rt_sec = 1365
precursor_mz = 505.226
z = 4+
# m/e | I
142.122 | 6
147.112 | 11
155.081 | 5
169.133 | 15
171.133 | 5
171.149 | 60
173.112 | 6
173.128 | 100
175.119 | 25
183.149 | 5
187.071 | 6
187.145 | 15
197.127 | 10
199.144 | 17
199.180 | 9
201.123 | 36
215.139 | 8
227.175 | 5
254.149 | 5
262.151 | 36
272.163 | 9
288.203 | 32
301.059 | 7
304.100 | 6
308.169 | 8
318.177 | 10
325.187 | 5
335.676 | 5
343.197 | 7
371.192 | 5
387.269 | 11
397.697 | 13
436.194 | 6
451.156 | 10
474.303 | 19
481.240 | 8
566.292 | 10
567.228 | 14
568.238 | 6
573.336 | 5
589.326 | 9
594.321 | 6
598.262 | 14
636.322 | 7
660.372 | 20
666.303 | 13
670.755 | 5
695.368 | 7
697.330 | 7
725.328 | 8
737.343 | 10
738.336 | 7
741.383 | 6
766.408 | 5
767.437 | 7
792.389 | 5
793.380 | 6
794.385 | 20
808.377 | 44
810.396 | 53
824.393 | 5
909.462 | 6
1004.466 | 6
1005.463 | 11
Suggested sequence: ESHDYDGDRPGEADSVLR
Reliability: 0.90
Molecular formula: C82H124N26O34
Monoisotopic mass: 2016.8773 Da
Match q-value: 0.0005
Source protein: SURP and G-patch domain containing 2 (SUGP2, A0AAA9T8H1)
Position in protein: 208-225
Measured neutral mass: 2016.875 Da
Ion assignments: 288.20 = y2, 175.12 = y1, 660.37 = y6, 474.30 = y4, 387.27 = y3, 451.16 = b4-H2O, 589.33 = y5, 636.32 = y12++, 670.76 = b12-H2O++

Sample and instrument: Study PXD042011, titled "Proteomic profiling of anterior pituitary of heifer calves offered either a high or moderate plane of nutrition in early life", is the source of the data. Sample origin: Bos taurus. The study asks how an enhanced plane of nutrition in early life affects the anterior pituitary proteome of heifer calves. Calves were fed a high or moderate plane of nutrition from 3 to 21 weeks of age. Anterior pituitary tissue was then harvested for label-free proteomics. Frozen pituitary tissue was bead-homogenised and the protein extracted, then digested with the PreOmics iST kit. Label-free LC-MS/MS used an M-Class UPLC coupled to a Q Exactive HF-X in random order. Proteins were quantified with MaxQuant. Conditions of this sample: material: anterior pituitary; treatment: high plane of nutrition; time: 21 weeks of age. The proteins were cleaved with trypsin. Fragmentation method: HCD.